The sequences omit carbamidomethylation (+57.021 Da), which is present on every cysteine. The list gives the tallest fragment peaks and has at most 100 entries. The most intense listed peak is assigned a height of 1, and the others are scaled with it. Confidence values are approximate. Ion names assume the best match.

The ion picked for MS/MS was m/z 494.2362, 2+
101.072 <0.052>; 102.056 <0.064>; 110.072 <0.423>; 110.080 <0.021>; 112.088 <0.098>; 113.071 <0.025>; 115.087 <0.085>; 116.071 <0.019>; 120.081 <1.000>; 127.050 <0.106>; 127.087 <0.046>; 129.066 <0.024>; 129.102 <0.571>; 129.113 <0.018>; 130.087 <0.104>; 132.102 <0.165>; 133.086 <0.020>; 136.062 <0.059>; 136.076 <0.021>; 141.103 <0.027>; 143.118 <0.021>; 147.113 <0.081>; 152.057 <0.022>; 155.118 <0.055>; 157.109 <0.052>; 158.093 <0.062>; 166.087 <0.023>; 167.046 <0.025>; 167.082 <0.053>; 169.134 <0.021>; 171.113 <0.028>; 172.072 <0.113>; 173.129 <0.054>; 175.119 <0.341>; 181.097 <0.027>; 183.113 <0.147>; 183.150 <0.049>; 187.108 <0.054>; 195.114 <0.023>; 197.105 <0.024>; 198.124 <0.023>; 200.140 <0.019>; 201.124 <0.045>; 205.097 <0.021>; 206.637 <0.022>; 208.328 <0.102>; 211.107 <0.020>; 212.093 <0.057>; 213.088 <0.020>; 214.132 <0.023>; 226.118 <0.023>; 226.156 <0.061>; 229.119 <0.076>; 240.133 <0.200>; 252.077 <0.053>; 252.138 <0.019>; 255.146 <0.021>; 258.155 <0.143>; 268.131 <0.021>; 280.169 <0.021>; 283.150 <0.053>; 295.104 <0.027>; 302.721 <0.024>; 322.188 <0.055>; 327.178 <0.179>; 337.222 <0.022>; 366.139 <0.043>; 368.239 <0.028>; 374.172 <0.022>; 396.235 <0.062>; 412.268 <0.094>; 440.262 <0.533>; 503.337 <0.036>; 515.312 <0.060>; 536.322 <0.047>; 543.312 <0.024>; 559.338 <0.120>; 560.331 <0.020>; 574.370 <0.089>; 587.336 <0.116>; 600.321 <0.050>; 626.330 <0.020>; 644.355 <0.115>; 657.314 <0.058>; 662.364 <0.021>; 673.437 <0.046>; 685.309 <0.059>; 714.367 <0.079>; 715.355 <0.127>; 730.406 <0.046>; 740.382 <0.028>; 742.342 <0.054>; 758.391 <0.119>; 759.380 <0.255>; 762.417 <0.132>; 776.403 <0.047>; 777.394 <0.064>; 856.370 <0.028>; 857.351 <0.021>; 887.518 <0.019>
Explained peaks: [(101.072, "imm(Q)"), (112.088, "imm(R-NH3)"), (120.081, "imm(F)"), (129.113, "imm(R)"), (157.109, "y1-H2O"), (158.093, "y1-NH3"), (175.119, "y1"), (201.124, "a2"), (211.107, "b2-H2O"), (229.119, "b2"), (322.188, "y2"), (560.331, "y4-H2O"), (715.355, "b6-H3PO4"), (742.342, "y5-NH3"), (759.380, "y5"), (776.403, "y6-H3PO4"), (856.370, "y6-H2O"), (857.351, "y6-NH3")]
Match: LDT(ph)QKFR
Confidence: secure, 99%
Modified residues: phosphorylation on T3; Elemental formula: C40H67N12O15P; Monoisotopic mass: 986.4586 Da; Mass error: -0.8 ppm; Measured neutral mass: 986.458 Da

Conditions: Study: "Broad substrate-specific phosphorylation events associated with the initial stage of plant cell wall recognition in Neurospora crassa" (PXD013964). The sample was obtained from Neurospora crassa. Sample details: strain: FGSC 2489; genotype: wild type; medium: Vogel's salts, pre-grown on 2% sucrose; treatment: D-glucose; dose: 2 mM; time: 2 minute; extract: IMAC phosphopeptide enrichment. Acquisition instrument: Q Exactive.